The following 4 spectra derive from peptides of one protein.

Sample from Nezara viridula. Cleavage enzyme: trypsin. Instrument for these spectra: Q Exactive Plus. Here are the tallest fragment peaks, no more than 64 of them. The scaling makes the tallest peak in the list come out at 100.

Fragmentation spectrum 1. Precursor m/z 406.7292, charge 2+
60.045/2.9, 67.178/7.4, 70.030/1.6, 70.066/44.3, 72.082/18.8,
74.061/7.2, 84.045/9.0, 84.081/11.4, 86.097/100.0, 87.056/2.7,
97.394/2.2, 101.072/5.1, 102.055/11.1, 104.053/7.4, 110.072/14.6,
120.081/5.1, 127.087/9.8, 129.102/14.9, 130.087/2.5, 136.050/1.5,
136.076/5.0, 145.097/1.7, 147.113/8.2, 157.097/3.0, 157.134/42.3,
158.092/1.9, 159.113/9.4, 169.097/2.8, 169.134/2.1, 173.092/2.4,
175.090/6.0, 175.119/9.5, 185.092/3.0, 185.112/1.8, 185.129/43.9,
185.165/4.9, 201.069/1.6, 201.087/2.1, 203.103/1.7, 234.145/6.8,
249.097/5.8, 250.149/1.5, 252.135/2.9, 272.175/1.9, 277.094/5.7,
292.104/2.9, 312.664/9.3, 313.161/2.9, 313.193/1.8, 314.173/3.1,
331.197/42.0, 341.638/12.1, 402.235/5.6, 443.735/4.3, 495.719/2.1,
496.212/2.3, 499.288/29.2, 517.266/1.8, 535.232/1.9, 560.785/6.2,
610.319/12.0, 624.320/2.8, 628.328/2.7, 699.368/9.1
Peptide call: LAEPAPSK
Estimated probability: 99%
Assignments: 60.045 (S immonium), 70.066 (P immonium), 84.045 (E-H2O immonium), 84.081 (K-NH3 immonium), 86.097 (L/I immonium), 102.055 (E immonium), 129.102 (y1-H2O), 130.087 (y1-NH3), 147.113 (y1), 157.097 (PS-CO internal), 157.134 (a2), 169.097 (PA internal), 173.092 (AE-CO internal), 185.092 (PS internal), 185.129 (b2), 201.087 (AE internal), 234.145 (y2), 250.149 (y5++), 314.173 (b3), 331.197 (y3), 402.235 (y4), 499.288 (y5), 610.319 (y6-H2O), 628.328 (y6), 699.368 (y7)

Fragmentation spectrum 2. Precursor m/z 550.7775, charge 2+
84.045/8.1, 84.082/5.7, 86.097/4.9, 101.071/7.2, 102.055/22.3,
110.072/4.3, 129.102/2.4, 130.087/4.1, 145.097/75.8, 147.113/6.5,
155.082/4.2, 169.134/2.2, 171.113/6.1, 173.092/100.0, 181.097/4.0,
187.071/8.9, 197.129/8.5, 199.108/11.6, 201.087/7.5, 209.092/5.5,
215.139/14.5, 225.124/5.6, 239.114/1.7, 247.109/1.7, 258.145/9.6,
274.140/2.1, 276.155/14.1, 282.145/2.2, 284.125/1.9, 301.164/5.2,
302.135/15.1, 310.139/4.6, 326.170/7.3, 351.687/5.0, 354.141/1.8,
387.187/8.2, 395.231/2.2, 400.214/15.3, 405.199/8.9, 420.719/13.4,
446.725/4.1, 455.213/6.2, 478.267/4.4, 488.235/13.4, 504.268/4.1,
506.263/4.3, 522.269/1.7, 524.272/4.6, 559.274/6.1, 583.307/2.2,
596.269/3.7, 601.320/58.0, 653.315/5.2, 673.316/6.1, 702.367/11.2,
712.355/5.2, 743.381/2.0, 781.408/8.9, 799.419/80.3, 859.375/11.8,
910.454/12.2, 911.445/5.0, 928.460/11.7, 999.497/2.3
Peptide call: TAEPTPVEEK
Estimated probability: 99%
Assignments: 84.045 (E-H2O immonium), 84.082 (K-NH3 immonium), 102.055 (E immonium), 129.102 (y1-H2O), 130.087 (y1-NH3), 145.097 (a2), 147.113 (y1), 155.082 (b2-H2O), 169.134 (PV-CO internal), 171.113 (PT-CO internal), 173.092 (b2), 181.097 (PT-H2O internal), 197.129 (PV internal), 199.108 (PT internal), 201.087 (AE internal), 258.145 (y2-H2O), 274.140 (a3), 276.155 (y2), 284.125 (b3-H2O), 301.164 (y5++), 302.135 (b3), 326.170 (PVE internal), 351.687 (y6++), 387.187 (y3-H2O), 395.231 (PTPV internal), 400.214 (y7++), 405.199 (y3), 455.213 (PVEE internal), 504.268 (y4), 524.272 (PTPVE internal), 583.307 (y5-H2O), 601.320 (y5), 653.315 (PTPVEE internal), 702.367 (y6), 781.408 (y7-H2O), 799.419 (y7), 910.454 (y8-H2O), 928.460 (y8), 999.497 (y9)

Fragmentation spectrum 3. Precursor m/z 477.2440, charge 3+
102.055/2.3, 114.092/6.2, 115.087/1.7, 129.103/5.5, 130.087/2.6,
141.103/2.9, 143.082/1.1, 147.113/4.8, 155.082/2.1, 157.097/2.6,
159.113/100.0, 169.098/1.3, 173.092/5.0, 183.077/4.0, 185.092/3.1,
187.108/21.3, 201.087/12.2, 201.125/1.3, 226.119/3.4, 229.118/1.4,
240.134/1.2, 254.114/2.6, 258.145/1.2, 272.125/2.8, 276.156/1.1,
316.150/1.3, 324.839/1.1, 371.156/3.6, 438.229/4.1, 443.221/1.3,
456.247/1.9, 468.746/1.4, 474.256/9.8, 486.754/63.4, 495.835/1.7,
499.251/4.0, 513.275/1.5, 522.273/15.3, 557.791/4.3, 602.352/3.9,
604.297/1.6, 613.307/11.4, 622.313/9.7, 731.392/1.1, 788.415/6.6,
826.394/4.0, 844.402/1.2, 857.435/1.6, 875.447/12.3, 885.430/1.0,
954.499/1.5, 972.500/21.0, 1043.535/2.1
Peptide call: SVEAAPSGEKPTEK
Estimated probability: 99%
Assignments: 102.055 (E immonium), 115.087 (AA-CO internal), 129.103 (y1-H2O), 130.087 (y1-NH3), 143.082 (AA internal), 147.113 (y1), 157.097 (PS-CO internal), 159.113 (a2), 169.098 (b2-H2O), 173.092 (EA-CO internal), 183.077 (EA-H2O internal), 185.092 (PS internal), 187.108 (b2), 201.087 (EA internal), 229.118 (y4-NH3++), 240.134 (AAP internal), 254.114 (EAA-H2O internal), 258.145 (y2-H2O), 272.125 (EAA internal), 276.156 (y2), 316.150 (b3), 371.156 (PSGE internal), 438.229 (y8++), 456.247 (y4-H2O), 474.256 (y4), 486.754 (y9++), 499.251 (PSGEK internal), 522.273 (y10++), 557.791 (y11++), 602.352 (y5), 613.307 (y12-H2O++), 622.313 (y12++), 731.392 (y6), 788.415 (y7), 857.435 (y8-H2O), 875.447 (y8), 954.499 (y9-H2O), 972.500 (y9), 1043.535 (y10)

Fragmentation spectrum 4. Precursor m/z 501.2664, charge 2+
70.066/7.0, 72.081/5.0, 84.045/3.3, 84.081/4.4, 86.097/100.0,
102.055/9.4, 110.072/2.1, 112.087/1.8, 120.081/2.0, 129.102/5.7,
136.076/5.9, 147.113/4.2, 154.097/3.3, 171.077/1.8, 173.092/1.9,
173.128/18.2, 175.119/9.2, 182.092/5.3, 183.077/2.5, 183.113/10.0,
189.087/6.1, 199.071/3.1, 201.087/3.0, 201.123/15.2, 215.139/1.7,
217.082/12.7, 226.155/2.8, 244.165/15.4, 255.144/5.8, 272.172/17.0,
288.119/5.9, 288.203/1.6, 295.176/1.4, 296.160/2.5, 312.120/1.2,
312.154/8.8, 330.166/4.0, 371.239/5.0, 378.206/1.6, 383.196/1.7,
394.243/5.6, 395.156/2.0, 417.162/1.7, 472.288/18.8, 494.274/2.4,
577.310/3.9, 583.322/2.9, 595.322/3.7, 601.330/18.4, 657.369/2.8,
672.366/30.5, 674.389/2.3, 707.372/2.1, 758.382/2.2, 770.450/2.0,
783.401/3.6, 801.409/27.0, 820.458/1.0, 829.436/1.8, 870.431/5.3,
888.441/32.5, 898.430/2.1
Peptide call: ISEAETVPR
Estimated probability: 99%
Assignments: 70.066 (P immonium), 72.081 (V immonium), 84.045 (E-H2O immonium), 86.097 (L/I immonium), 102.055 (E immonium), 112.087 (R-NH3 immonium), 173.092 (EA-CO internal), 173.128 (a2), 175.119 (y1), 183.077 (EA-H2O internal), 183.113 (b2-H2O), 189.087 (SE-CO internal), 199.071 (SE-H2O internal), 201.087 (EA internal), 201.123 (b2), 217.082 (SE internal), 255.144 (y2-NH3), 272.172 (y2), 288.119 (SEA internal), 312.154 (b3-H2O), 330.166 (b3), 371.239 (y3), 383.196 (b4-H2O), 417.162 (SEAE internal), 472.288 (y4), 583.322 (y5-H2O), 601.330 (y5), 672.366 (y6), 783.401 (y7-H2O), 801.409 (y7), 870.431 (y8-H2O), 888.441 (y8)

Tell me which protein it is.
glycogenin glucosyltransferase (NEZAVI_LOCUS9127, A0A9P0HD30).

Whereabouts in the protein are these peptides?
LAEPAPSK (512-519), TAEPTPVEEK (623-632), ISEAETVPR (664-672), SVEAAPSGEKPTEK (685-698).

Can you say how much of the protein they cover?
Together they cover 41 out of 828 residues (5%).